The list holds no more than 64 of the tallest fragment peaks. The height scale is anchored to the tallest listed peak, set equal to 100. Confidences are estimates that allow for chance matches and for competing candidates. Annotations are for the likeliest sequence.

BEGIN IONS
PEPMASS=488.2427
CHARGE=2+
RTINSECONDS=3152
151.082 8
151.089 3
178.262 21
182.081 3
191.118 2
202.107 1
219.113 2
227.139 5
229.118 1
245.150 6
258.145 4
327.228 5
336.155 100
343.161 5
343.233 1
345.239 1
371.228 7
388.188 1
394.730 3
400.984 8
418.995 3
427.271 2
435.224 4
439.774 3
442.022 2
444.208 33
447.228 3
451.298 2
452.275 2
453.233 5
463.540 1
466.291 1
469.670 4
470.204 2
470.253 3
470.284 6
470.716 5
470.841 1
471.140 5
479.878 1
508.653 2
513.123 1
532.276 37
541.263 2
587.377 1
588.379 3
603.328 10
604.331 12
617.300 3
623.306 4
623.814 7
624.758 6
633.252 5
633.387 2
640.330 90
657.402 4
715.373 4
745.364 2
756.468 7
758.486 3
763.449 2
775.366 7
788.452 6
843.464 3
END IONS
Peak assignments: 182.081 y1 +Y, 336.155 y3 +PG, 435.224 y4 +V, 532.276 y5 +P, 775.366 y7 +NE, 444.208 b4, 541.263 b5 +P, 640.330 b6 +V, 623.306 b6-NH3
Leading candidate: SLNEPVPGY
ID confidence: firm
Alternative assignments: none in contention
PTMs: none | Explained intensity: 56% | Bond coverage: 5 of 8 | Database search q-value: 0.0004 | Source protein: CWF19-like protein 1 (CWF19L1, Q69YN2) | Residues: 118-126

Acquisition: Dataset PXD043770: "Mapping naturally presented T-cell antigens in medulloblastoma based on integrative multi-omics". This sample is of Homo sapiens origin. Sample conditions: material: brain tumor tissue; clinical group: medulloblastoma; extract: HLA class I immunoprecipitation (W6/32). No protease digestion was performed before the peptides were measured. The measurements used Orbitrap Fusion Lumos as the mass spectrometer and CID for fragmentation.